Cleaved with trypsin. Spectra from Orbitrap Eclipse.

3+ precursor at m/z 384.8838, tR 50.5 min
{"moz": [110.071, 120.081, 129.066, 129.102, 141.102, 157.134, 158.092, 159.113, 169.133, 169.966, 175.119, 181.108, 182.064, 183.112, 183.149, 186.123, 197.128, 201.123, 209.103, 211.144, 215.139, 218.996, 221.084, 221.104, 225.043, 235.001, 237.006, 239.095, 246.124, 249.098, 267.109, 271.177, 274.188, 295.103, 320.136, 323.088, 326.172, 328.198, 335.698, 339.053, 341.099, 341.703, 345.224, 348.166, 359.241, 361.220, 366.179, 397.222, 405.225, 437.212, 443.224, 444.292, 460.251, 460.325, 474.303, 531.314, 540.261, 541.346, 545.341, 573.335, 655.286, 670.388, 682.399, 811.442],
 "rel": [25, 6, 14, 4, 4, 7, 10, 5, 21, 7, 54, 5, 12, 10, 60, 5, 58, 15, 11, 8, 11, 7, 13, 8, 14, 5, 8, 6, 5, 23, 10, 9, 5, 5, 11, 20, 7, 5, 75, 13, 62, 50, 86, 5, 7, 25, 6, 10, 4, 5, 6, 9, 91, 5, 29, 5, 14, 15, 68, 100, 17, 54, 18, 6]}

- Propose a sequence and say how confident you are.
  EIVEHAISVR
P(correct): 99%

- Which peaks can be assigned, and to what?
  110.071 → imm(H)
158.092 → y1-NH3
175.119 → y1
215.139 → a2
274.188 → y2
341.703 → y6++
348.166 → int(VEH-H2O)
361.220 → y3
366.179 → int(VEH)
397.222 → y7-H2O++
437.212 → int(VEHA)
474.303 → y4
545.341 → y5
682.399 → y6
811.442 → y7

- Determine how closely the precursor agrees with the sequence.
  The deviation from the calculated m/z of 384.8839 is -0.3 ppm.

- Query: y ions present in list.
  y1, y2, y3, y4, y5, y6 and y7.

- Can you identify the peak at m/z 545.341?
  That's y5 at m/z 545.341, in other words the last 5 residues (AISVR), charge 1+.

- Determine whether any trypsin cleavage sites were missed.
  No.